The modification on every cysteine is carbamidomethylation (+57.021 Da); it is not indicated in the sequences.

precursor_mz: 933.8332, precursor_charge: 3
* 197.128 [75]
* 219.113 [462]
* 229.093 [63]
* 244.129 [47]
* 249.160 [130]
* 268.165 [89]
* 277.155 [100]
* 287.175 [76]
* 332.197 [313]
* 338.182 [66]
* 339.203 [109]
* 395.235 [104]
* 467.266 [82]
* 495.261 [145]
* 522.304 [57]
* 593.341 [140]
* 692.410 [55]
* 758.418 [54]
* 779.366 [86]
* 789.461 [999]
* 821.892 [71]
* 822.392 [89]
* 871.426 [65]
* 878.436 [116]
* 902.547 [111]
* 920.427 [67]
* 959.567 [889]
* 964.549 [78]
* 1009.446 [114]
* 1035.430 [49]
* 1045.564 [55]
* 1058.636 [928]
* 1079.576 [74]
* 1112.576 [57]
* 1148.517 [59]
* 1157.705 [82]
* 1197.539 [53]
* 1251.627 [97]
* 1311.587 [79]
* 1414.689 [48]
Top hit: FAIYIDKIDGDYNNVVGLPVAAIYR
ID confidence: 0.99
Modified residues: none
Formula: C131H199N31O37
Share of listed intensity explained: 87%
Bond coverage: 16 of 24
Source protein: dTTP/UTP pyrophosphatase (maf, C7GAA4)
Position in protein: 172-196
Taxon: Roseburia intestinalis
Measured neutral mass: 2798.478 Da
Stretches of unproven order: F1-A2, I5-I8, G10-D11, A22-I23, Y24-R25
What each peak is:
* 197.128 [75] <internal PV>
* 219.113 [462] <b2>
* 229.093 [63] <internal NN>
* 244.129 [47] <internal DK>
* 249.160 [130] <internal IY-CO>
* 268.165 [89] <internal GLP>
* 277.155 [100] <internal IY>
* 287.175 [76] <n/a>
* 332.197 [313] <b3>
* 338.182 [66] <y2>
* 339.203 [109] <internal PVAA>
* 395.235 [104] <y7++>
* 467.266 [82] <a4>
* 495.261 [145] <b4>
* 522.304 [57] <y4>
* 593.341 [140] <y5>
* 692.410 [55] <y6>
* 758.418 [54] <n/a>
* 779.366 [86] <n/a>
* 789.461 [999] <y7>
* 821.892 [71] <b14++>
* 822.392 [89] <b14++ iso1>
* 871.426 [65] <b15++>
* 878.436 [116] <n/a>
* 902.547 [111] <y8>
* 920.427 [67] <n/a>
* 959.567 [889] <y9>
* 964.549 [78] <b8>
* 1009.446 [114] <n/a>
* 1035.430 [49] <n/a>
* 1045.564 [55] <n/a>
* 1058.636 [928] <y10>
* 1079.576 [74] <b9>
* 1112.576 [57] <n/a>
* 1148.517 [59] <n/a>
* 1157.705 [82] <y11>
* 1197.539 [53] <n/a>
* 1251.627 [97] <b11>
* 1311.587 [79] <n/a>
* 1414.689 [48] <b12>

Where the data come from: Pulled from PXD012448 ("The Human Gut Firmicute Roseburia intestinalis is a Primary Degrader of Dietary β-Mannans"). This one is from Roseburia intestinalis L1-82. The sample: strain: L1-82; genome: PRJNA30005; medium: YCFA with 0.5% glucose; time: mid-exponential phase. Digest: trypsin. Instrument = Q Exactive; fragmentation = HCD.